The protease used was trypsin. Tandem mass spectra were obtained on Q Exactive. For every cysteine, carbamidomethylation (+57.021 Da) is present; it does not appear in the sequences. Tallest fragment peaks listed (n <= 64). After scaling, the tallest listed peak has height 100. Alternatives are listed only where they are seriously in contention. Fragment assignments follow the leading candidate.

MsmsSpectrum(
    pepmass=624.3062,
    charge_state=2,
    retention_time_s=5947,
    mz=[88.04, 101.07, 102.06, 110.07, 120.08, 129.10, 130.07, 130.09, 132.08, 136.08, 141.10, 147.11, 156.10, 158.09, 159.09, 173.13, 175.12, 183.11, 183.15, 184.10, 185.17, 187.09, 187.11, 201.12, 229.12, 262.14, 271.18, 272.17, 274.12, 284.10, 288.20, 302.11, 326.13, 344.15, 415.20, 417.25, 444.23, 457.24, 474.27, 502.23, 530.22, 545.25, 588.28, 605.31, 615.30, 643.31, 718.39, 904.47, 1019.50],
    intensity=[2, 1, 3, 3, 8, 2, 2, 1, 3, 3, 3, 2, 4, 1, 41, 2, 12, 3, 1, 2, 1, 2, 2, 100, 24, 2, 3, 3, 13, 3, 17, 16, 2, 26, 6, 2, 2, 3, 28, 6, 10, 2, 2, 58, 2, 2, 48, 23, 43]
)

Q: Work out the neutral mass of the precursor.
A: The calculation (m/z − 1.00728) × 2 returns 1246.598 Da.

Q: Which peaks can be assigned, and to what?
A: y1 +R = 175.12; y2 +I = 288.20; y3 +E = 417.25; y4 +G = 474.27; y5 +M = 605.31; y6 +L = 718.39; y7 +W = 904.47; y8 +D = 1019.50; b2 +DI = 229.12; b3 +D = 344.15; b4 +W = 530.22; b5 +L = 643.31; y1-NH3 = 158.09; y2-NH3 = 271.18; y4-NH3 = 457.24; y5-NH3 = 588.28; y7-NH3^2 = 444.23; b3-H2O = 326.13; a1 = 88.04; a2 = 201.12; a4 = 502.23; prec-H2O^2 = 615.30; int. DW-CO = 274.12; int. DW = 302.11; int. IDW = 415.20; imm. E = 102.06; imm. W = 159.09

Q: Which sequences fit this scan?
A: DIDWLMGEIR
Posterior probability: 99%

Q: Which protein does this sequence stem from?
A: Efflux RND transporter permease subunit (F7D13_03795, A0ABX6EER7, Methylocystis rosea), residues 630 to 639; the same sequence is also encoded elsewhere (other genes: 1).

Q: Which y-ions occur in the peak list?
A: y1, y2, y3, y4, y5, y6, y7 and y8.